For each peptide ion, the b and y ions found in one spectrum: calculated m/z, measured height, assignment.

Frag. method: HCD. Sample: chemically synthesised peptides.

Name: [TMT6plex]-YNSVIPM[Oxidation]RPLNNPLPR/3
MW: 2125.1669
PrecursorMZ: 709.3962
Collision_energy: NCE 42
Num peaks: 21
175.12 33 y1
193.13 2 y3(2+)
272.17 40 y2
385.26 3 y3
393.23 29 b1
460.77 3 y8(2+)
482.31 32 y4
507.28 29 b2
538.82 9 y9(2+)
594.31 85 b3
596.35 11 y5
612.34 2 y10(2+)
693.38 100 b4
710.39 11 y6
765.92 3 b11(2+)
806.46 54 b5
822.94 6 b12(2+)
823.48 9 y7
903.51 6 b6
920.53 57 y8
1223.67 2 y10

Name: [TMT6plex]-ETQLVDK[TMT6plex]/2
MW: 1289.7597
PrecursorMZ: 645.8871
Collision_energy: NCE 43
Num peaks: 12
359.21 59 b1
376.28 100 y1
460.26 26 b2
491.30 36 y2
588.32 64 b3
590.37 25 y3
701.40 43 b4
703.46 15 y4
800.47 14 b5
831.51 5 y5
915.50 21 b6
932.56 9 y6

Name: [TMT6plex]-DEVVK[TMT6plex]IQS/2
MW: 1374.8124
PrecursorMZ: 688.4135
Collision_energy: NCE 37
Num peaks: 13
345.20 56 b1
474.24 79 b2
515.32 100 b5(2+)
516.32 16 y7(2+)
571.86 59 b6(2+)
573.31 76 b3
635.89 55 b7(2+)
672.38 74 b4
704.45 51 y4
803.52 32 y5
902.59 23 y6
1029.63 6 b5
1031.63 28 y7

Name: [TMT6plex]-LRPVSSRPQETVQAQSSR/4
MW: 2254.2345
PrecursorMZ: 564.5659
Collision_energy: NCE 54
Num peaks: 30
175.12 100 y1
250.18 21 b2(2+)
262.15 28 y2
342.55 4 b7(3+)
343.25 59 b1
348.24 8 b4(2+)
349.18 33 y3
391.76 8 b5(2+)
417.59 5 b9(3+)
435.27 18 b6(2+)
460.60 14 b10(3+)
477.24 24 y4
494.29 8 b11(3+)
499.36 17 b2
513.32 6 b7(2+)
548.28 44 y5
561.85 42 b8(2+)
625.88 4 b9(2+)
676.34 22 y6
690.40 9 b10(2+)
740.93 9 b11(2+)
775.41 13 y7
782.51 4 b5
790.46 8 b12(2+)
854.49 9 b13(2+)
869.54 21 b6
876.45 10 y8
1005.50 8 y9
1133.55 5 y10
1230.61 10 y11

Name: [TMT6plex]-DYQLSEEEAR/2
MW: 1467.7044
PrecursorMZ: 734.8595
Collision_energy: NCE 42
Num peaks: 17
175.12 84 y1
246.16 100 y2
345.20 84 b1
375.20 26 y3
504.24 22 y4
508.26 36 b2
633.28 5 y5
636.32 71 b3
720.32 12 y6
749.40 24 b4
833.40 9 y7
836.44 15 b5
961.46 5 y8
965.48 13 b6
1094.52 9 b7
1124.52 27 y9
1223.56 4 b8

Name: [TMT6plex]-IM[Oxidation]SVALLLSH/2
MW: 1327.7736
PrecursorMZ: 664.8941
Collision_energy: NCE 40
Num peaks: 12
156.08 100 y1
243.11 57 y2
343.25 13 b1
356.19 12 y3
469.28 4 y4
490.29 7 b2
577.32 8 b3
676.39 19 b4
747.43 53 b5
860.51 44 b6
973.60 15 b7
1086.68 3 b8

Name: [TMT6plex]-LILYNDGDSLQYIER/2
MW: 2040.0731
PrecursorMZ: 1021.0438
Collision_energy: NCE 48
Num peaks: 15
175.12 37 y1
304.16 6 y2
343.25 100 b1
417.25 4 y3
456.34 51 b2
569.42 27 b3
580.31 4 y4
732.49 8 b4
821.45 2 y6
846.53 3 b5
908.48 16 y7
961.56 3 b6
1080.53 5 y9
1133.60 3 b8
1220.64 1 b9

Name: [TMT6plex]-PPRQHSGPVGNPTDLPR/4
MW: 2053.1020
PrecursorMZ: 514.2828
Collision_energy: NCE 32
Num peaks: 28
175.12 17 y1
272.17 19 y2
290.69 2 b3(2+)
311.51 4 b6(3+)
330.52 15 b7(3+)
349.70 31 y6(2+)
354.72 1 b4(2+)
362.87 9 b8(3+)
385.26 48 y3
395.89 2 b9(3+)
423.25 11 b5(2+)
452.92 2 b11(3+)
466.77 10 b6(2+)
485.27 1 b12(3+)
495.28 100 b7(2+)
500.28 41 y4
543.80 12 b8(2+)
593.34 21 b9(2+)
601.33 43 y5
621.85 57 b10(2+)
678.87 74 b11(2+)
698.38 42 y6
812.43 2 y7
835.43 3 b14(2+)
845.49 2 b5
869.45 3 y8
932.53 1 b6
989.55 4 b7

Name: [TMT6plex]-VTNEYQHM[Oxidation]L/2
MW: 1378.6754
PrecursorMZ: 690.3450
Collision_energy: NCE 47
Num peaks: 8
279.14 4 y2
329.24 39 b1
416.20 3 y3
430.29 19 b2
544.33 40 b3
673.37 100 b4
836.44 26 b5
964.49 10 b6

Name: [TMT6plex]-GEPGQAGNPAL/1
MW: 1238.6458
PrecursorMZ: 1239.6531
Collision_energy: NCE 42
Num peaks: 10
203.14 2 y2
287.19 42 b1
300.19 7 y3
416.23 100 b2
513.29 12 b3
570.31 20 b4
698.37 32 b5
769.40 9 b6
826.43 7 b7
940.47 7 b8

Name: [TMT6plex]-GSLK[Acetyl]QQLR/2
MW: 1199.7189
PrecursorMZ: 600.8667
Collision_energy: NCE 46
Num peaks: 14
175.12 100 y1
287.19 17 b1
288.20 11 y2
329.21 6 b4(2+)
374.22 51 b2
416.26 7 y3
487.31 47 b3
544.32 7 y4
657.41 45 b4
714.43 6 y5
785.47 18 b5
827.51 3 y6
913.53 3 b6
914.54 4 y7

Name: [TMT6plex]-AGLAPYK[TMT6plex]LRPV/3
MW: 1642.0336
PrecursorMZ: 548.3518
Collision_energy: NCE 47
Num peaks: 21
215.14 68 y2
301.21 32 b1
358.23 94 b2
371.24 11 y3
421.29 2 y5(2+)
471.31 100 b3
484.32 9 y4
502.83 2 y6(2+)
551.35 11 y7(2+)
580.37 19 b7(2+)
586.87 5 y8(2+)
636.91 4 b8(2+)
639.40 2 b5
643.41 2 y9(2+)
671.92 3 y10(2+)
802.47 8 b6
841.58 2 y5
1004.65 4 y6
1101.70 18 y7
1172.74 6 y8
1342.84 2 y10

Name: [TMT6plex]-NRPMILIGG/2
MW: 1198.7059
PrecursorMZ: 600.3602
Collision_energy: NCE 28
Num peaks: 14
133.06 3 y2
246.14 10 y3
344.21 1 b1
359.23 2 y4
364.71 2 b4(2+)
421.25 8 b5(2+)
477.79 51 b6(2+)
500.31 4 b2
534.33 100 b7(2+)
562.84 30 b8(2+)
700.41 2 y7
841.49 3 b5
954.58 9 b6
1067.66 2 b7